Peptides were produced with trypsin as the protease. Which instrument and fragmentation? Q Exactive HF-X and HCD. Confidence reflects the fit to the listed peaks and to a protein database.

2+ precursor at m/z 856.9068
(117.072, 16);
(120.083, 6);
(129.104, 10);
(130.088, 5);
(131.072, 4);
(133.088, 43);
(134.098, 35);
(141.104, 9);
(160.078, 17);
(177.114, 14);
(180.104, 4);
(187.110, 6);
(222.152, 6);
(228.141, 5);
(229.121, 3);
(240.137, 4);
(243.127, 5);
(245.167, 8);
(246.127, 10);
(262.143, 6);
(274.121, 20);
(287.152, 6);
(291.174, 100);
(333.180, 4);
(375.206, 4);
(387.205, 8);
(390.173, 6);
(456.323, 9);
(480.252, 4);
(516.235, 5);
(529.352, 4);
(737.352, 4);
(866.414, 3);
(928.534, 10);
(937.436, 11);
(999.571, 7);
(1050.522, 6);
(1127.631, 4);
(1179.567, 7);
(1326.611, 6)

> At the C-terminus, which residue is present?
Aspartate [D].

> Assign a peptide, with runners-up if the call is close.
SWLM[Oxidation]ELAEEQFAKD
Assignment confidence: secure, 99%

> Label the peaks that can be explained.
ion	m/z
y(2) +KD	262.14
y(3) +A	333.18
y(4) +F	480.25
y(6) +EQ	737.35
y(8) +AE	937.44
y(9) +L	1050.52
y(10) +E	1179.57
y(11) +M[Oxidation]	1326.61
b(2) +SW	274.12
b(3) +L	387.21
b(4)-H2O	516.24
a(2)	246.13
internal-LM[Oxidation]E	390.17
immonium F	120.08

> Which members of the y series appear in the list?
y2, y3, y4, y6, y8, y9, y10 and y11.

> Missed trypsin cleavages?
The missed-cleavage count is 1, with no cut after K13.

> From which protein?
Decarboxylating 6-phosphogluconate dehydrogenase (gnd, A0AB35G114, Leuconostoc gelidum), residues 219 to 232.